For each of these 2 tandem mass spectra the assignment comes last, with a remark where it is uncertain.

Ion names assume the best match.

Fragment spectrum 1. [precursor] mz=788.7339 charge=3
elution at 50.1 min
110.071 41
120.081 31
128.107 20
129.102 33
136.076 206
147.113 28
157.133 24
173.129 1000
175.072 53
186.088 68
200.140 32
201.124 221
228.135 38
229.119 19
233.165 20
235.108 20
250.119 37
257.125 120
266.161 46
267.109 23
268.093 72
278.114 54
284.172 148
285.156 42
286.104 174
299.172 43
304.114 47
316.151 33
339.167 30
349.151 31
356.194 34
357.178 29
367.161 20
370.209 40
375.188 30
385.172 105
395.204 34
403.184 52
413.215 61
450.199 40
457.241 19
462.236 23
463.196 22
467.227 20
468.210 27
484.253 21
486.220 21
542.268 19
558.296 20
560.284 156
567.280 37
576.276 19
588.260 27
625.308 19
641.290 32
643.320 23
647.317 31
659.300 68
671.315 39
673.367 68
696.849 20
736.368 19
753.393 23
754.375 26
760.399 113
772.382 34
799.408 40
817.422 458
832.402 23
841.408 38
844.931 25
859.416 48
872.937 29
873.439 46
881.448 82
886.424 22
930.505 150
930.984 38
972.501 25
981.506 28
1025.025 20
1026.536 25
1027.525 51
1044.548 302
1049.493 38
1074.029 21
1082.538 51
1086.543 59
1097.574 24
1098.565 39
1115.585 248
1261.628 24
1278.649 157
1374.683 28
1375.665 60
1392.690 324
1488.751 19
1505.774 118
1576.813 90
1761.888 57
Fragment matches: {"y1 +K": 147.113, "y2 +H": 284.172, "y3 +E": 413.215, "y4 +F": 560.284, "y5 +I": 673.367, "y6 +S": 760.399, "y7 +G": 817.422, "y8 +I": 930.505, "y9 +N": 1044.548, "y10 +A": 1115.585, "y10 2+": 558.296, "y11 +Y": 1278.649, "y12 +N": 1392.690, "y12 2+": 696.849, "y13 +I": 1505.774, "y13 2+": 753.393, "y14 +A": 1576.813, "y16 +GQ": 1761.888, "y16 2+": 881.448, "y17 2+ +V": 930.984, "y18 2+ +T": 981.506, "y19 2+ +S": 1025.025, "y20 2+ +N[Deamidated]": 1082.538, "b2 +SL": 201.124, "b3 +N[Deamidated]": 316.151, "b4 +S": 403.184, "b9": 859.416, "b10 +I": 972.501, "b11 +N": 1086.543, "y1-H2O": 129.102, "y2-H2O": 266.161, "y3-H2O": 395.204, "y4-H2O": 542.268, "y7-H2O": 799.408, "y8-NH3 2+": 457.241, "y9-H2O": 1026.536, "y9-NH3": 1027.525, "y10-H2O": 1097.574, "y10-NH3": 1098.565, "y11-NH3": 1261.628, "y12-H2O": 1374.683, "y12-NH3": 1375.665, "y13-NH3": 1488.751, "y16-NH3 2+": 872.937, "y20-NH3 2+": 1074.029, "b4-H2O": 385.172, "b5-H2O": 486.220, "b9-H2O": 841.408, "a2": 173.129, "a4": 375.188, "internal GQ": 186.088, "internal IN-CO": 200.140, "internal IN": 228.135, "internal LN[Deamidated]": 229.119, "internal YA": 235.108, "internal NY-CO": 250.119, "internal GQA": 257.125, "internal EH": 267.109, "internal NY": 278.114, "internal VGQ": 285.156, "internal N[Deamidated]ST-H2O": 286.104, "internal AIN": 299.172, "internal N[Deamidated]ST": 304.114, "internal NYA": 349.151, "internal VGQA": 356.194, "internal GQAI": 370.209, "internal AINY": 462.236, "internal NYAN": 463.196, "imm. H": 110.071, "imm. F": 120.081, "imm. Y": 136.076, "y16-NH3 2+ isotope": 873.439}
Top hit: SLN[Deamidated]STVGQAINYANIGSIFEHK [50%]; alternatively SLN[Deamidated]STVGQAINYANLGSIFEHK [50%]

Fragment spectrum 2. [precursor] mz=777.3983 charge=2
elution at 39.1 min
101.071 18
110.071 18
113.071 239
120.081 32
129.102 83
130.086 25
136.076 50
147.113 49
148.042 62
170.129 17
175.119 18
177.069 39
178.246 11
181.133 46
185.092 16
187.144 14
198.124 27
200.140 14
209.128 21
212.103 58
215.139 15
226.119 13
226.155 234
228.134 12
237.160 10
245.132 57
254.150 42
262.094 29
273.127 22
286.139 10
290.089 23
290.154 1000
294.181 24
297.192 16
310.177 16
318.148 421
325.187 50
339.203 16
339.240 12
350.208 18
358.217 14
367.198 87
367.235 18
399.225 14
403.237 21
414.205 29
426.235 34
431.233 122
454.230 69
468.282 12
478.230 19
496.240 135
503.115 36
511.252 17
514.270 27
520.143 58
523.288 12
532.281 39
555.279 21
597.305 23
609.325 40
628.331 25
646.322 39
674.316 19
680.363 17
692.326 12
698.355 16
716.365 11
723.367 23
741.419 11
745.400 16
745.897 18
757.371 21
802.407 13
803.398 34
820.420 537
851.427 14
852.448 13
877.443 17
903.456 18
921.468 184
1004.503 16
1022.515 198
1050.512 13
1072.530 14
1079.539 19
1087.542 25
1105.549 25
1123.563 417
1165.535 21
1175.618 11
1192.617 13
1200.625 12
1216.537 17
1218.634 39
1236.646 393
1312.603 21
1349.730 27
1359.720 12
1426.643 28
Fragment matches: {"y1 +K": 147.113, "y2 +Y": 310.177, "y3 +G": 367.198, "y4 +E": 496.240, "y5 +I": 609.325, "y6 +N": 723.367, "y7 +P": 820.420, "y8 +T": 921.468, "y9 +T": 1022.515, "y10 +T": 1123.563, "y11 +L": 1236.646, "y12 +I": 1349.730, "b2 +[Carbamidomethyl]-M[Oxidation]I": 318.148, "b3 +L": 431.233, "b4 +T": 532.281, "y1-H2O": 129.102, "y1-NH3": 130.086, "y4-H2O": 478.230, "y7-H2O": 802.407, "y7-NH3": 803.398, "y8-H2O": 903.456, "y9-H2O": 1004.503, "y10-H2O": 1105.549, "y11-H2O": 1218.634, "b2-CH4SO": 254.150, "b3-CH4SO": 367.235, "b4-CH4SO": 468.282, "b4-H2O": 514.270, "b6-H2O": 716.365, "a1": 177.069, "a2": 290.154, "a3": 403.237, "precursor-CH4SO 2+": 745.400, "internal LT-CO": 187.144, "internal NI-CO": 200.140, "internal PN": 212.103, "internal LT": 215.139, "internal NI": 228.134, "internal PNI": 325.187, "internal TPNI": 426.235, "internal PNIE": 454.230, "internal PNIEG": 511.252, "internal PNIEGY": 674.316, "imm. Y": 136.076, "precursor-CH4SO 2+ isotope": 745.897}
Top hit: [Carbamidomethyl]-M[Oxidation]ILTTTPNIEGYK [80%]; alternatively anything else [20%]

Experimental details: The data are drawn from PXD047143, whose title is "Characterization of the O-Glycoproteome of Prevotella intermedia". Taxon: Prevotella intermedia ATCC 25611 = DSM 20706. Sample details: strain: ATCC 25611. The proteins underwent trypsin digestion. Instrument of acquisition: Orbitrap Fusion Lumos.